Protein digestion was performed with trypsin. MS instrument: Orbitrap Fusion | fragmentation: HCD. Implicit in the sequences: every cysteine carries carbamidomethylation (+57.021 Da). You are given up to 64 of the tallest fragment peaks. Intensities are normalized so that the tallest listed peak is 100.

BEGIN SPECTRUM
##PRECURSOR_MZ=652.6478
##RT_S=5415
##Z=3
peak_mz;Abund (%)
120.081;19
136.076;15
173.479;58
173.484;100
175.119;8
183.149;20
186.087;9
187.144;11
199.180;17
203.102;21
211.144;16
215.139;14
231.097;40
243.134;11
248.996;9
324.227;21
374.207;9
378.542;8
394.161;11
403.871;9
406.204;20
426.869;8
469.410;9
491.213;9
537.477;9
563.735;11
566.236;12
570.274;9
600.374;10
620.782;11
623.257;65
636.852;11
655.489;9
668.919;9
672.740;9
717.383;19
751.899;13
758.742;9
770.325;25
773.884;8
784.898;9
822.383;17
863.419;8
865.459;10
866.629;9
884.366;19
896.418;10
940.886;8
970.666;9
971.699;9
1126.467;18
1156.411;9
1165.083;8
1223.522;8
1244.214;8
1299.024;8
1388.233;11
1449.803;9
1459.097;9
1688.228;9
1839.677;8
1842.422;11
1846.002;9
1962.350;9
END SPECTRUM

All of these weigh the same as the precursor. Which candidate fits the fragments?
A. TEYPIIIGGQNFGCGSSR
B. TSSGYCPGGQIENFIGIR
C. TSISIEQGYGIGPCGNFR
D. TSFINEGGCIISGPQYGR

It is A, TEYPIIIGGQNFGCGSSR. b and y ions matched to peaks: 13 for A, 1 for B, 1 for C and 1 for D.

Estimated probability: 99%
Labelled peaks: 120.081 = F immonium, 136.076 = Y immonium, 175.119 = y1, 203.102 = a2, 231.097 = b2, 324.227 = int PII, 374.207 = int YPI, 394.161 = b3, 406.204 = y4, 491.213 = b4, 563.735 = y11++, 566.236 = y5, 623.257 = y6, 717.383 = b6, 770.325 = y7, 863.419 = y16++, 884.366 = y8, 1126.467 = y11